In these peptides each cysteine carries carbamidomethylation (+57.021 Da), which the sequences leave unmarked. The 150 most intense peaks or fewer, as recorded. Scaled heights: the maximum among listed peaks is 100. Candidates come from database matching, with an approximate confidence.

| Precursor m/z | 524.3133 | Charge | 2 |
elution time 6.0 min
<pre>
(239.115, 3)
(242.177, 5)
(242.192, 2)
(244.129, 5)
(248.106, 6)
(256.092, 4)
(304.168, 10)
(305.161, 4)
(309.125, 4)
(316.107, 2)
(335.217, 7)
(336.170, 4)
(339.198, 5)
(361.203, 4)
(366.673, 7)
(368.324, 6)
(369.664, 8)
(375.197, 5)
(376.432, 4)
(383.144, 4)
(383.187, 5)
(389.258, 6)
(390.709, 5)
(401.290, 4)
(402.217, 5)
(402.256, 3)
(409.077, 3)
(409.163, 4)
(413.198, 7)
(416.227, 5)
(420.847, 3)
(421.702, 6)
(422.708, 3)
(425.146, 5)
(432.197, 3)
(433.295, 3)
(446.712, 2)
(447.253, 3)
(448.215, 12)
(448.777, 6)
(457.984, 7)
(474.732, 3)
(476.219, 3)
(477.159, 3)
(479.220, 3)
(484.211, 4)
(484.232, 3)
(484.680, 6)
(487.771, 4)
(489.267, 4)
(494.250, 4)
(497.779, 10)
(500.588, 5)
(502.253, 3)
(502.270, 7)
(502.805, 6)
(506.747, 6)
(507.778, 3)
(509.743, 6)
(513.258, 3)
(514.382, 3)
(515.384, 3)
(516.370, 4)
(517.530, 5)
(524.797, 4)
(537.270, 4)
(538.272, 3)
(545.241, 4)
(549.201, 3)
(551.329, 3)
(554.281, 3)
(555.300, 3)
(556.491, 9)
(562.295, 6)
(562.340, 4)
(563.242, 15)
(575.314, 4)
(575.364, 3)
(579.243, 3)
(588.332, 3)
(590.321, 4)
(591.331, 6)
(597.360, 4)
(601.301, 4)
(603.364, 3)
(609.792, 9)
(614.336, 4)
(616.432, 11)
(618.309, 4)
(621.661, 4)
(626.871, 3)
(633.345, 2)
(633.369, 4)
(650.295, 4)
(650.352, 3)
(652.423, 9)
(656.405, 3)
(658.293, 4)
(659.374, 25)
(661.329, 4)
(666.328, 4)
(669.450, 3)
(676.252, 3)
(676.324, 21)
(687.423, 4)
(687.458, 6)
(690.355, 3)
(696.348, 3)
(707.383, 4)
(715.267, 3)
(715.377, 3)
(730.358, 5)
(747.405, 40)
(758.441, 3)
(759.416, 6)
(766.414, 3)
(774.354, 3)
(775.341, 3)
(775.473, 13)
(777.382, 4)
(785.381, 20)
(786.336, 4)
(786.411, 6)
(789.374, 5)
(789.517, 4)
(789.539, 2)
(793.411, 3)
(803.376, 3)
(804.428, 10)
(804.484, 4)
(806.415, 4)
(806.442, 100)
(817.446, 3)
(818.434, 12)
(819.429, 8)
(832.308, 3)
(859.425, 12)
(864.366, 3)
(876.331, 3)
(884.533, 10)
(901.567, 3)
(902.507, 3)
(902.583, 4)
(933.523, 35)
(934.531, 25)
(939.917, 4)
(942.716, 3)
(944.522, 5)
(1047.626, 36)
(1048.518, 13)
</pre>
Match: LKFAVQVDK - fairly high
PTMs: none; Molecular formula: C49H82N12O13; Precursor mass error: -0.4 ppm; Bond coverage: 5 of 8; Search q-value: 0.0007; Precursor neutral mass: 1046.612 Da
Annotation:
361.203	y3
489.267	y4
588.332	y5
659.374	y6
806.442	y7
242.192	b2
389.258	b3
687.423	b6
244.129	y2-H2O
1047.626	precursor

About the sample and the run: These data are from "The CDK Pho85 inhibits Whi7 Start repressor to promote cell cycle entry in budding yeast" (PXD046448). The sample derives from Saccharomyces cerevisiae. Anti-HA immunoprecipitation of Whi7-HA, SP3 cleanup, trypsin digestion, TiO2 phosphopeptide enrichment, Evosep One LC, timsTOF Flex ddaPASEF positive mode. Experimental condition: genotype: wild type. Proteolysis was carried out with trypsin.